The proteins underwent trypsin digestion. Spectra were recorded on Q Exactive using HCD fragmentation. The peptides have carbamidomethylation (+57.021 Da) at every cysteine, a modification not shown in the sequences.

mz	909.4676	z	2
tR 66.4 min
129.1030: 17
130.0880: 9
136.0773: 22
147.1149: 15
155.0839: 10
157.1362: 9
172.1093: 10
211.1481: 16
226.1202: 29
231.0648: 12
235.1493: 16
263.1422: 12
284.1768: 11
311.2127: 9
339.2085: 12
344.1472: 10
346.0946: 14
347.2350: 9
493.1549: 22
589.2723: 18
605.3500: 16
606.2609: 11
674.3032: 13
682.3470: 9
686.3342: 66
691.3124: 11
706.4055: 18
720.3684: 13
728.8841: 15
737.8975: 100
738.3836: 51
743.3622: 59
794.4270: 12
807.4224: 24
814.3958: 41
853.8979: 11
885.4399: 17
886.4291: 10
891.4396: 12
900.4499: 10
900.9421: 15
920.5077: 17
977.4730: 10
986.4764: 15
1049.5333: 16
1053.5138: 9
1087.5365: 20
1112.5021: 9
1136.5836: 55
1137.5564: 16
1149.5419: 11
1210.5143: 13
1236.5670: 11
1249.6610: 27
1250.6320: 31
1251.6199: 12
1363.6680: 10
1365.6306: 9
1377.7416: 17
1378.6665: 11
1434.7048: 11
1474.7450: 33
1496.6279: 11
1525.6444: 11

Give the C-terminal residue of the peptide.
K (lysine).

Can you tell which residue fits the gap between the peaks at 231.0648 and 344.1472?
For a gap of 113.0824, the match is leucine or isoleucine (L/I), with residue mass 113.0841.

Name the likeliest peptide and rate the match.
1) DDLPGALSELSDLHAHK, 99%

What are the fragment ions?
737.8975 is y14²⁺; 1136.5836 is y10; 1474.7450 is y14; 226.1202 is internal PGA; 1249.6610 is y11; 807.4224 is y7; 920.5077 is y8; 1377.7416 is y13; 129.1030 is y1-H2O; 605.3500 is y5; 1049.5333 is y9; 147.1149 is y1; 728.8841 is y14-H2O²⁺; 900.9421 is precursor-NH3²⁺; 720.3684 is y6; 231.0648 is b2; 339.2085 is internal LPGA; 794.4270 is y15²⁺; 284.1768 is y2; 900.4499 is precursor-H2O²⁺; 344.1472 is b3; 130.0880 is y1-NH3; 682.3470 is b7

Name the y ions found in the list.
y1, y2, y5, y6, y7, y8, y9, y10, y11, y13, y14 and y15.

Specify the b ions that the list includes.
b2, b3 and b7.